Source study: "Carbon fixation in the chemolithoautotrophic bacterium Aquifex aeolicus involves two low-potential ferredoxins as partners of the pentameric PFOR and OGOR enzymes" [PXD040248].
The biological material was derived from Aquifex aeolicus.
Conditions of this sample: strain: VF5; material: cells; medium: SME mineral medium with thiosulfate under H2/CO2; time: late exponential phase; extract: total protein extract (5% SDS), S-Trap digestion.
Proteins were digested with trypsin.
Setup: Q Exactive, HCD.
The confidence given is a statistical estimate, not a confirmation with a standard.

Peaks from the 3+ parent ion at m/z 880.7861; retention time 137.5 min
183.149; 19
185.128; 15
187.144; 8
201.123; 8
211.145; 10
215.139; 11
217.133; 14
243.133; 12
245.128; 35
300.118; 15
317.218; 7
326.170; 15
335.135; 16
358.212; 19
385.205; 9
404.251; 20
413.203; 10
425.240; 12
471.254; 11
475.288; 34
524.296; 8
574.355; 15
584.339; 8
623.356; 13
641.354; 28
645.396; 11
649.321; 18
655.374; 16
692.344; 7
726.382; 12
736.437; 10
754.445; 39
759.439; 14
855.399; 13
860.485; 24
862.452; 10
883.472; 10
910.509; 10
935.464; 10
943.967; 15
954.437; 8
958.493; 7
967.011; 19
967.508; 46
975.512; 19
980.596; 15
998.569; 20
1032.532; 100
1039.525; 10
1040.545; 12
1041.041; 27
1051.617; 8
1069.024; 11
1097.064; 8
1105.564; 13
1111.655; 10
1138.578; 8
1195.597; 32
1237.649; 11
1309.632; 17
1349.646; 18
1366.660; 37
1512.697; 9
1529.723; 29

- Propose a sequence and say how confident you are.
  #1 LALSQAAVPFIYGNYGDTNAVASGLK (90%)

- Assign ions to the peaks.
  185.128 = b2, 201.123 = int LS, 217.133 = int PF-CO, 245.128 = int PF, 317.218 = y3, 335.135 = int YGN, 358.212 = int PFI, 404.251 = y4, 475.288 = y5, 574.355 = y6, 584.339 = b6, 645.396 = y7, 655.374 = b7, 692.344 = int PFIYGN, 736.437 = b8-H2O, 754.445 = b8, 759.439 = y8, 860.485 = y9, 935.464 = y18-NH3 2+, 943.967 = y18 2+, 958.493 = y10-NH3, 975.512 = y10, 998.569 = b10, 1032.532 = y11, 1111.655 = b11, 1195.597 = y12, 1309.632 = y13, 1349.646 = y14-NH3, 1366.660 = y14, 1512.697 = y15-NH3, 1529.723 = y15

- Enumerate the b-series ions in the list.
  b2, b6, b7, b8, b10 and b11.

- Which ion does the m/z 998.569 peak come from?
  You are looking at b10 at m/z 998.569, which corresponds to the first 10 residues (LALSQAAVPF), charge 1+.

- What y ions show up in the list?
  y3, y4, y5, y6, y7, y8, y9, y10, y11, y12, y13, y14, y15 and y18.

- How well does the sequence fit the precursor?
  m/z calculated: 880.7938. Resulting error: -8.7 ppm.